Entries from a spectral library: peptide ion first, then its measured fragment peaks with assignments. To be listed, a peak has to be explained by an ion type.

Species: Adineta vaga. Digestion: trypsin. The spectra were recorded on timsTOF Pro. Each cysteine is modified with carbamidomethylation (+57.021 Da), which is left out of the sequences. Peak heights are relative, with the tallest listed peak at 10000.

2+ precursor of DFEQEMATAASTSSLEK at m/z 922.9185
[235.106, 1219] "a2"
[240.100, 479] "int(EQ-H2O)"
[258.107, 1453] "int(EQ)"
[263.105, 819] "b2"
[276.155, 1317] "y2"
[369.141, 706] "int(EQE-H2O)"
[387.151, 589] "int(EQE)"
[389.150, 1559] "int(QEM)"
[392.145, 3201] "b3"
[405.178, 634] "int(FEQ)"
[476.267, 528] "y4"
[492.209, 544] "a4"
[520.207, 3521] "b4"
[563.304, 2629] "y5"
[649.249, 8296] "b5"
[664.352, 2373] "y6"
[718.341, 1962] "y14-H2O++"
[727.347, 985] "y14++"
[751.384, 5718] "y7"
[752.293, 649] "a6"
[762.284, 660] "b6-H2O"
[780.287, 2241] "b6"
[822.422, 7158] "y8"
[851.326, 3508] "b7"
[875.446, 483] "y9-H2O"
[893.458, 8530] "y9"
[913.907, 1577] "prec-H2O++"
[934.357, 472] "b8-H2O"
[952.371, 1158] "b8"
[976.493, 396] "y10-H2O"
[977.503, 475] "y10-H2O isotope"
[994.505, 9468] "y10"
[1005.399, 789] "b9-H2O"
[1006.380, 939] "b9-NH3"
[1047.546, 461] "y11-H2O"
[1065.547, 10000] "y11"
[1094.452, 856] "b10"
[1181.476, 453] "b11"
[1196.577, 3159] "y12"
[1325.628, 3132] "y13"
[1453.693, 449] "y14"
Certainty: confident

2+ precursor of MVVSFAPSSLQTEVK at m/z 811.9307
[203.122, 637] "a2"
[231.115, 712] "b2"
[316.166, 604] "int(FAP)"
[330.187, 780] "b3"
[334.176, 783] "int(VSF)"
[399.207, 735] "b4-H2O"
[405.214, 891] "int(VSFA)"
[417.218, 848] "b4"
[476.270, 714] "y4"
[494.774, 1408] "y9++"
[513.266, 768] "int(PSSLQ)"
[530.290, 595] "y10++"
[536.292, 478] "a5"
[546.277, 1747] "b5-H2O"
[564.287, 351] "b5"
[586.319, 385] "y5-H2O"
[604.331, 703] "y5"
[607.329, 318] "a6"
[617.314, 618] "b6-H2O"
[635.326, 1743] "b6"
[803.399, 322] "prec-NH3++"
[804.442, 1493] "y7"
[891.477, 341] "y8"
[892.481, 389] "y8 isotope"
[988.532, 10000] "y9"
[1059.569, 2923] "y10"
[1206.635, 1018] "y11"
[1293.662, 1761] "y12"
[1392.732, 304] "y13"
Certainty: confident

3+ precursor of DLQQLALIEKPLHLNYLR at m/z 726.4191
[357.180, 1454] "b3"
[485.236, 6841] "b4"
[581.301, 1538] "b5-NH3"
[632.864, 1382] "y10-H2O++"
[641.871, 3113] "y10++"
[669.367, 1515] "b6"
[678.391, 3557] "y5"
[698.411, 4436] "y11++"
[754.955, 5024] "y12++"
[765.422, 1370] "b7-NH3"
[781.452, 1490] "y13-H2O++"
[782.443, 2115] "b7"
[790.478, 6299] "y13++"
[790.974, 10000] "y13++ isotope"
[815.443, 3533] "y6"
[847.013, 4387] "y14++"
[895.518, 1070] "b8"
[902.538, 1875] "y15-NH3++"
[975.072, 1287] "y16++"
[1025.588, 6177] "y8"
Certainty: confident